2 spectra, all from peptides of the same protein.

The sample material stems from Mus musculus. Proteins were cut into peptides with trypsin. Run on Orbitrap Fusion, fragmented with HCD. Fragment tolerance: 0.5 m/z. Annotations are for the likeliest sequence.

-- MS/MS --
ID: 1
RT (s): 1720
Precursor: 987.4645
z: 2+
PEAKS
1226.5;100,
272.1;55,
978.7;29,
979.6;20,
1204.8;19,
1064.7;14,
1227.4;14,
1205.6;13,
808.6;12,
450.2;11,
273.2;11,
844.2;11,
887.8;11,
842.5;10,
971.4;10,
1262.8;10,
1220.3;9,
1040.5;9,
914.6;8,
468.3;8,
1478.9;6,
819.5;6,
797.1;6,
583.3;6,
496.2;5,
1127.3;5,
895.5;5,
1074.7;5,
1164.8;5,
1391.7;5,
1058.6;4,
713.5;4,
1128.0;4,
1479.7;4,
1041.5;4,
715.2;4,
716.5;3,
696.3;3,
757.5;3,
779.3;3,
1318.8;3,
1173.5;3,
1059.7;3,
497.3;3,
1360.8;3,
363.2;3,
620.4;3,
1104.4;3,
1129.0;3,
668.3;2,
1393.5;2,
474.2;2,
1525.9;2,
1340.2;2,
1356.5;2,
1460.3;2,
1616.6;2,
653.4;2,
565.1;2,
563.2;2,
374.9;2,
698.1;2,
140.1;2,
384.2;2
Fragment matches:
y3 +SEK 363.2
y4 +S 450.2
y5 +L 563.2
y10 1058.6
y11 +D 1173.5
y13 +MS 1391.7
y15++ +HS 808.6
y16++ +A 844.2
y17++ +S 887.8
b5 496.2
b6 +S 583.3
b18++ 914.6
y10-H2O 1040.5
b14-H2O 1393.5
a5 468.3
precursor-H2O++ 978.7
y10 isotope 1059.7
Top hit: LSSAHSMSDLTGSHLSSEK
How sure: 0.99

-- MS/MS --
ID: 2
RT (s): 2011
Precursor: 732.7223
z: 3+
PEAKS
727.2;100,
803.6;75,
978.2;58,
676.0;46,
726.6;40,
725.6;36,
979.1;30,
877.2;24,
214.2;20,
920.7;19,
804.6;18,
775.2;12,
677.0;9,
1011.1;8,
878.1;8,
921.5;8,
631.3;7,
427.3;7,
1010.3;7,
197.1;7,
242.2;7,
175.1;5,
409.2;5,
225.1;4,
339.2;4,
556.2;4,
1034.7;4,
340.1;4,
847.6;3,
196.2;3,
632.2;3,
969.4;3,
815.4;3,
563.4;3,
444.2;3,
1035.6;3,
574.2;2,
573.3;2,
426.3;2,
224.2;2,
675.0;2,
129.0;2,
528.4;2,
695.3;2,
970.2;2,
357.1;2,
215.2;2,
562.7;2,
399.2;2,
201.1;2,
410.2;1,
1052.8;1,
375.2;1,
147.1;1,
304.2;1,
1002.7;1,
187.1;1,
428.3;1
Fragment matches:
y1 +R 175.1
y12++ 676.0
y13++ +V 725.6
y14++ +V 775.2
y15++ +G 803.6
y16++ +F 877.2
y17++ +S 920.7
y18++ +D 978.2
y19++ +I 1034.7
b2 +QI 242.2
b4 +DS 444.2
b2-H2O 224.2
b2-NH3 225.1
b3-H2O 339.2
b4-H2O 426.3
b5-H2O 573.3
b5-NH3 574.2
b6-NH3 631.3
a2 214.2
precursor-H2O+++ 726.6
b6-NH3 isotope 632.2
Top hit: QIDSFGVVPESGSLKSPHRR
How sure: 0.99

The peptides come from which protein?
Rab11 family-interacting protein 2 (Rab11fip2, G3XA57).

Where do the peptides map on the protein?
LSSAHSMSDLTGSHLSSEK (222-240), QIDSFGVVPESGSLKSPHRR (255-274).

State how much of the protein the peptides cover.
In residues: 39 of 512, or 8%.